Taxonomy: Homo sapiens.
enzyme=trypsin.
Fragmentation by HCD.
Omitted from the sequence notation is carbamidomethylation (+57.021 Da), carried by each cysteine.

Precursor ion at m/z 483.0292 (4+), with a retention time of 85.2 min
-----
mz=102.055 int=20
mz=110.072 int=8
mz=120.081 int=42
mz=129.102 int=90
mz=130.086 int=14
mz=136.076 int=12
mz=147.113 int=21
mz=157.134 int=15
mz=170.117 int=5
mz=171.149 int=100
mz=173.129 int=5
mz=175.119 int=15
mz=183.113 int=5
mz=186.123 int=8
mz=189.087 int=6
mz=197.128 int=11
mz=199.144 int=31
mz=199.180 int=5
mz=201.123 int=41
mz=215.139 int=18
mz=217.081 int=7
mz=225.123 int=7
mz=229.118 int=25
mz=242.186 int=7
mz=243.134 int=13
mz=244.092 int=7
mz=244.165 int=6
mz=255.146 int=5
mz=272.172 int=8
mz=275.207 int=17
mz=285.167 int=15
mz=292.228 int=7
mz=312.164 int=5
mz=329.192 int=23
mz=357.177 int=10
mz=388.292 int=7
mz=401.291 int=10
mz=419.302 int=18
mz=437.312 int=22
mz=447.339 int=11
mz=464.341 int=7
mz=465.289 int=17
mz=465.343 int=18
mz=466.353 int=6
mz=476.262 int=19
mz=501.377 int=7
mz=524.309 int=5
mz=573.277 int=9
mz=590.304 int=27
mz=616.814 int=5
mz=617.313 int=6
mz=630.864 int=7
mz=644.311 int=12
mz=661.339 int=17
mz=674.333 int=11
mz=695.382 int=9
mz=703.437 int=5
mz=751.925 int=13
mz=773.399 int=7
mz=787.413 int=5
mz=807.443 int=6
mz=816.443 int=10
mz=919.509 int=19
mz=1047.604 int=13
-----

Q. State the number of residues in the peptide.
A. 17 residues long.

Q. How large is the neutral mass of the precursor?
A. With 1.00728 as the proton mass, (m/z − 1.00728) × 4 = 1928.088 Da.

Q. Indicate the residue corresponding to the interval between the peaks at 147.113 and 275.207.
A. The gap is 128.094, which matches lysine (K), residue mass 128.095.

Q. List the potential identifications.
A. VVVELENVKSESDLLKK, probability 0.99

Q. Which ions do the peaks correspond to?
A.
  102.055 E immonium
  129.102 y1-H2O
  130.086 y1-NH3
  147.113 y1
  171.149 a2
  199.144 b2
  275.207 y2
  357.177 int LEN
  388.292 y3
  501.377 y4
  524.309 y9 2+
  630.864 y11 2+
  695.382 y12 2+
  703.437 y6
  751.925 y13 2+
  807.443 y14-H2O 2+
  816.443 y14 2+
  919.509 y8
  1047.604 y9

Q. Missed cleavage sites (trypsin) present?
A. 2, C-terminal to K9 and K16.

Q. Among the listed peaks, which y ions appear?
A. y1, y2, y3, y4, y6, y8, y9, y11, y12, y13 and y14.

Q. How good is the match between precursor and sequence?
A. Using the theoretical m/z of 483.0280, one obtains an error of +2.4 ppm.

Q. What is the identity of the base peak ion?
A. That peak, m/z 171.149, is a2: the first 2 residues (VV), charge 1+, minus CO.